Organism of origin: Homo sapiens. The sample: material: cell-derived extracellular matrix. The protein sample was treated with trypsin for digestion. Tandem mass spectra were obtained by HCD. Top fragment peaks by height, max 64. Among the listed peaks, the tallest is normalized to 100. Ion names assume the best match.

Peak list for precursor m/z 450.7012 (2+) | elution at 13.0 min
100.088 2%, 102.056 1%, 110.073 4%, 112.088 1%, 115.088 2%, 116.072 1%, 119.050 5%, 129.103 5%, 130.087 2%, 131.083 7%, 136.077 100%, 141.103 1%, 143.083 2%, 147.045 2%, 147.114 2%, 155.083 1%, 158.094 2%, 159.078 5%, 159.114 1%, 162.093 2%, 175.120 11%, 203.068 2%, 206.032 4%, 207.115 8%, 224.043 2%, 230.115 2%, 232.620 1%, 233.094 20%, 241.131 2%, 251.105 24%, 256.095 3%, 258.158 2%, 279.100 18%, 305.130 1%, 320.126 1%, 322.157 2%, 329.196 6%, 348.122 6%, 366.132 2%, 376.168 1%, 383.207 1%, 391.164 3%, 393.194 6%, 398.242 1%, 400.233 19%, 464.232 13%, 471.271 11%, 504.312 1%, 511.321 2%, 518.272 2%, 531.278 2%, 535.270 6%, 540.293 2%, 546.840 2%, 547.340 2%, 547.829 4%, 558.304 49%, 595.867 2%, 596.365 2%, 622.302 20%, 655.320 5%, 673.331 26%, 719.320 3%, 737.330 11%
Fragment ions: 175.12 -> y1, 322.16 -> y2, 393.19 -> y3, 464.23 -> y4, 232.62 -> y4^2+, 535.27 -> y5, 622.30 -> y6, 737.33 -> y7, 279.10 -> b2, 366.13 -> b3, 158.09 -> y1-NH3, 258.16 -> y2-CH4SO, 305.13 -> y2-NH3, 329.20 -> y3-CH4SO, 376.17 -> y3-NH3, 400.23 -> y4-CH4SO, 471.27 -> y5-CH4SO, 558.30 -> y6-CH4SO, 673.33 -> y7-CH4SO, 719.32 -> y7-H2O, 348.12 -> b3-H2O, 251.11 -> a2, 115.09 -> int AA-CO, 131.08 -> int SA-CO, 143.08 -> int AA, 159.08 -> int SA, 203.07 -> int DS, 230.12 -> int SAA, 112.09 -> imm R-NH3, 136.08 -> imm Y
Leading candidate: YDSAAAM(+15.99)R (99%)
PTMs: oxidation on M7
Chemical formula: C36H57N11O14S
Theoretical neutral mass: 899.3807 Da
Precursor neutral mass: 899.388 Da